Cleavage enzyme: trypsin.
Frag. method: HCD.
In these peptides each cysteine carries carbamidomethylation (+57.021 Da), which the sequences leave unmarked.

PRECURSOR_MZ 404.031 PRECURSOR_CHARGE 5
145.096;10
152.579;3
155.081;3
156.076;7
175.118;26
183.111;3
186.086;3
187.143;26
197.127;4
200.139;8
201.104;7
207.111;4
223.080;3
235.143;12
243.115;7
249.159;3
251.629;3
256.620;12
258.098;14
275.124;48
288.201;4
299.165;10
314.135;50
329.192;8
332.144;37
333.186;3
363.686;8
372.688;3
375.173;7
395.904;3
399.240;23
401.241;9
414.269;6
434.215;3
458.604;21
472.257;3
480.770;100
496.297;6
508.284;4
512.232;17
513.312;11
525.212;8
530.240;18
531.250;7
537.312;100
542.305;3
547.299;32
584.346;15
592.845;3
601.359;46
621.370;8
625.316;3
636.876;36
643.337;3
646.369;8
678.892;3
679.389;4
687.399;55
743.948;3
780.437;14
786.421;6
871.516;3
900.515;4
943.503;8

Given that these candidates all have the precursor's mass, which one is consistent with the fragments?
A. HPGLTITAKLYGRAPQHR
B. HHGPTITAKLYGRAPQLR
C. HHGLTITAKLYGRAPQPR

B, peptide HHGPTITAKLYGRAPQLR. The number of matched b and y ions is 2 for A, 20 for B and 6 for C.

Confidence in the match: secure, 99%
Ion assignments: y8++ at 480.77, y9++ at 537.31, y12++ at 687.40, b3-H2O at 314.14, b2 at 275.12, y10++ at 601.36, b3 at 332.14, y11++ at 636.88, y1 at 175.12, y7++ at 399.24, y12+++ at 458.60, b5 at 530.24, b5-H2O at 512.23, y5 at 584.35, y7-NH3 at 780.44, b5-H2O++ at 256.62, y4 at 513.31, y10+++ at 401.24, b7-H2O++ at 363.69, int AK at 200.14, b9 at 943.50, y13+++ at 496.30, int ITAK at 414.27, y2 at 288.20, y12-NH3++ isotope at 679.39, b9++ at 472.26, y10-NH3++ at 592.85, y13++ at 743.95, b7++ at 372.69, y12-NH3++ at 678.89, b6-H2O at 625.32, int GP at 155.08